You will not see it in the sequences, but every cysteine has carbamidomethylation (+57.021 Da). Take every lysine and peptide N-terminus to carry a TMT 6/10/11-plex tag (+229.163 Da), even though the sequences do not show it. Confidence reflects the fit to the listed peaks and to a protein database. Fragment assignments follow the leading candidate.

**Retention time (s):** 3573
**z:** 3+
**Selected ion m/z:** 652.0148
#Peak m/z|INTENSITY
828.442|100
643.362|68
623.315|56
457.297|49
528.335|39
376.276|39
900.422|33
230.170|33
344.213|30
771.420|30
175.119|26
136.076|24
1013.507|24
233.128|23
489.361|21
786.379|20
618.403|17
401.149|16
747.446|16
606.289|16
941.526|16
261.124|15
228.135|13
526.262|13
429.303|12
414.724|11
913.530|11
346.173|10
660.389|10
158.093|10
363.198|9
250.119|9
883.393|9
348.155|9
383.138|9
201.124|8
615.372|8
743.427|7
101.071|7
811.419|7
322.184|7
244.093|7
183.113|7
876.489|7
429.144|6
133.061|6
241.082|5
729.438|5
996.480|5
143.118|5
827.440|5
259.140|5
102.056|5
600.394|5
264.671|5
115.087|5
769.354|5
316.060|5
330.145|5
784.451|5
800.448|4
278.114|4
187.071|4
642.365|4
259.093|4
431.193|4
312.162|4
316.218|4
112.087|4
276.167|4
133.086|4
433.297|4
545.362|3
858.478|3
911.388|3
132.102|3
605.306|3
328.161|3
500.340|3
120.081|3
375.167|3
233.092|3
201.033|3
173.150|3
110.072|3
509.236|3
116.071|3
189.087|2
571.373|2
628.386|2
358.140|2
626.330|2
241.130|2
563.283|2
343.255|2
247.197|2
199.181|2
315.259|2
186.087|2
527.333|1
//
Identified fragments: 175.119 y1 | 276.167 y2 | 363.198 y3 | 526.262 y4 | 623.315 y5 | 312.162 y5 2+ | 786.379 y6 | 900.422 y7 | 1013.507 y8 | 344.213 b1 | 457.297 b2 | 528.335 b3 | 643.362 b4 | 771.420 b5 | 828.442 b6 | 941.526 b7 | 158.093 y1-NH3 | 259.140 y2-NH3 | 346.173 y3-NH3 | 509.236 y4-NH3 | 605.306 y5-H2O | 606.289 y5-NH3 | 769.354 y6-NH3 | 883.393 y7-NH3 | 996.480 y8-NH3 | 626.330 b4-NH3 | 811.419 b6-NH3 | 316.218 a1 | 429.303 a2 | 500.340 a3 | 743.427 a5 | 800.448 a6 | 913.530 a7 | 186.087 int. QG | 187.071 int. AD | 189.087 int. ST | 228.135 int. IN | 233.128 int. YP-CO | 244.093 int. DQ | 250.119 int. NY-CO | 261.124 int. YP | 278.114 int. NY | 330.145 int. PYS-H2O | 348.155 int. PYS | 375.167 int. NYP | 101.071 imm(Q) | 112.087 imm(R-NH3) | 136.076 imm(Y) | 230.170 tag ion
Interpretation: NLADQGIINYPYSTR - 0.99
Formula: C84[13C]4H137N22[15N]O27; Precursor error: +3.4 ppm; Intensity explained: 72%; Bonds covered: 14 of 14; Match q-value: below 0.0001; Protein: von Willebrand factor A domain-containing protein 8 (Vwa8, Q8CC88); Location: 963-977; Neutral mass: 1953.023 Da

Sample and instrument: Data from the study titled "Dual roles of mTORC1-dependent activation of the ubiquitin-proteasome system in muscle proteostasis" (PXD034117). Species of origin: Mus musculus. Experimental condition: material: skeletal muscle. The digest was prepared with trypsin. The experiment used Q Exactive HF as its mass spectrometer.